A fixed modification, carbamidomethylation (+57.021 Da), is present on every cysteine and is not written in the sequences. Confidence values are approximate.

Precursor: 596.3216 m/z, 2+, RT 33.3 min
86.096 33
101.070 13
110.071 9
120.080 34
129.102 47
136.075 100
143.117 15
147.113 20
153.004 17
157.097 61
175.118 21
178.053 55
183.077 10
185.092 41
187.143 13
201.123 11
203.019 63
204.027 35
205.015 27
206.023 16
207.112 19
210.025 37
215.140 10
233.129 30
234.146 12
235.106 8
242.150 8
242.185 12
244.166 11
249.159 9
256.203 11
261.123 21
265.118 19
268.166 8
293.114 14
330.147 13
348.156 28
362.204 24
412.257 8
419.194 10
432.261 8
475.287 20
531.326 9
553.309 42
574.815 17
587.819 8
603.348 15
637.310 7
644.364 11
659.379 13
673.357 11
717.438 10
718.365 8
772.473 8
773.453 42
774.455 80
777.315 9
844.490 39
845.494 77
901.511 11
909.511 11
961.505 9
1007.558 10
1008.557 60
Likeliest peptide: SPYAGLQLGASK
Chance of being right: 99%
Intensity explained: 37%
Bond coverage: 8 of 11
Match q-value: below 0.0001
Observed mass: 1190.629 Da
Interpreted peaks: 136.075 is Imm-Y, 157.097 is a(2), 129.102 is y(1)-H2O, 773.453 is y(8), 185.092 is b(2), 844.490 is y(9), 86.096 is Imm-L/I, 348.156 is b(3), 362.204 is y(4), 147.113 is y(1), 475.287 is y(5), 603.348 is y(6), 330.147 is b(3)-H2O, 101.070 is Imm-Q, 234.146 is y(2), 419.194 is b(4), 1007.558 is y(10), 412.257 is internal GLQL, 242.150 is internal AGL
Likely also present: YEELQVTVGR (2+, m/z 597.31): 175.118 is y(1), 293.114 is b(2), 432.261 is y(4), 531.326 is y(5), 772.473 is y(7), 901.511 is y(8)

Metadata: Taxon: Mus musculus. Recorded for this sample: material: keratinocytes; genotype: Cre-inducible TurboID-MAP3K1 transgenic. Digestion was done with trypsin. Instrument: Orbitrap Eclipse, HCD.